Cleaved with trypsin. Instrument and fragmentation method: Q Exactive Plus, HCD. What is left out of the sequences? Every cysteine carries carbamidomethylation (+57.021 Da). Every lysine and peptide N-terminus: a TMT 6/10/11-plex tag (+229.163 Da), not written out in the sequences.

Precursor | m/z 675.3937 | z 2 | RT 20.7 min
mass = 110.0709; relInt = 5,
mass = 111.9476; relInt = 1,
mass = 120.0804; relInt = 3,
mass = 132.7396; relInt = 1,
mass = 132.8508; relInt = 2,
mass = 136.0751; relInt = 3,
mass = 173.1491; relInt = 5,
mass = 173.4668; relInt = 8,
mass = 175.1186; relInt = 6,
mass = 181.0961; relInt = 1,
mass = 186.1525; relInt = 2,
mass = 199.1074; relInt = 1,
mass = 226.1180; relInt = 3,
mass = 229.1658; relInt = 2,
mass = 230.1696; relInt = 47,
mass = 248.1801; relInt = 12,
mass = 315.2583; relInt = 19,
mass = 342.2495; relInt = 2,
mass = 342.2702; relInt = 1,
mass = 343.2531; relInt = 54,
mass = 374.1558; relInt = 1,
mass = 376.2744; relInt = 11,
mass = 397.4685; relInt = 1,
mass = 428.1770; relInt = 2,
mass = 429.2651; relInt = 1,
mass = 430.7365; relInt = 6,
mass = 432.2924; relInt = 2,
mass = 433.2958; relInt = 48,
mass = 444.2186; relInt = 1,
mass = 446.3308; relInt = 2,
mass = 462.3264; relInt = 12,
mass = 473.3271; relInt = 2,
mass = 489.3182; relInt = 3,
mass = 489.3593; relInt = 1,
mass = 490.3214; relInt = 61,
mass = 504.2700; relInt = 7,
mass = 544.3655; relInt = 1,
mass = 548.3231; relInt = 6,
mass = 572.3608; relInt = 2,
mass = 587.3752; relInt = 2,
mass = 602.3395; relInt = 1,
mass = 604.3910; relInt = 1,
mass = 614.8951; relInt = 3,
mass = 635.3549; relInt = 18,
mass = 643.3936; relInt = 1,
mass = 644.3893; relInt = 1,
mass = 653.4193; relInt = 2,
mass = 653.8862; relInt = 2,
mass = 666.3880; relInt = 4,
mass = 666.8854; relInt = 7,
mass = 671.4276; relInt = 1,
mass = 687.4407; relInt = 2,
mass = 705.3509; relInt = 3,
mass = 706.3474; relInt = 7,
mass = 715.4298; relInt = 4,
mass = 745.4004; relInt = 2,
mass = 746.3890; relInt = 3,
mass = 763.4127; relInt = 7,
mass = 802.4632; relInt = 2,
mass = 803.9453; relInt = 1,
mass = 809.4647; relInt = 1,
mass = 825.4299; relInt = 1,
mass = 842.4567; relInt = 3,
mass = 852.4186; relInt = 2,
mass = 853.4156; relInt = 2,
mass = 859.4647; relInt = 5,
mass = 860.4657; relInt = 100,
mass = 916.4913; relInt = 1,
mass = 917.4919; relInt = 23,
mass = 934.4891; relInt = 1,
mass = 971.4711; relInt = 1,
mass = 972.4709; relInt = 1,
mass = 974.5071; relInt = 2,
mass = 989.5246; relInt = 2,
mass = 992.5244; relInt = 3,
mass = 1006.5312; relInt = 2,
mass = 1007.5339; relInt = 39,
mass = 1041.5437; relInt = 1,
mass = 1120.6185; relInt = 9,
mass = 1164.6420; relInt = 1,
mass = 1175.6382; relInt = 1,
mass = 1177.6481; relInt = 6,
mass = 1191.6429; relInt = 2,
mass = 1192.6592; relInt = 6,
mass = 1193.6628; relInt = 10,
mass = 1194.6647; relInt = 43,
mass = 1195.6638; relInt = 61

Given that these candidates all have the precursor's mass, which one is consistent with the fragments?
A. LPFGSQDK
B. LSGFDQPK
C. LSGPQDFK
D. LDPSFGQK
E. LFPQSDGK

Option E. Totals of matched b and y ions: 8 for A, 6 for B, 5 for C, 5 for D and 16 for E.

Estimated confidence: 99%
Peak assignments:
376.2744	y1+
433.2958	y2+
548.3231	y3+
635.3549	y4+
763.4127	y5+
860.4657	y6+
430.7365	y6++
1007.5339	y7+
504.2700	y7++
343.2531	b1+
490.3214	b2+
587.3752	b3+
715.4298	b4+
802.4632	b5+
917.4919	b6+
974.5071	b7+
745.4004	y5-H2O+
746.3890	y5-NH3+
842.4567	y6-H2O+
989.5246	y7-H2O+
315.2583	a1+
462.3264	a2+
687.4407	a4+
666.3880	precursor-H2O++
666.8854	precursor-NH3++
226.1180	int PQ
428.1770	int PQSD
120.0804	immonium F
230.1696	whole tag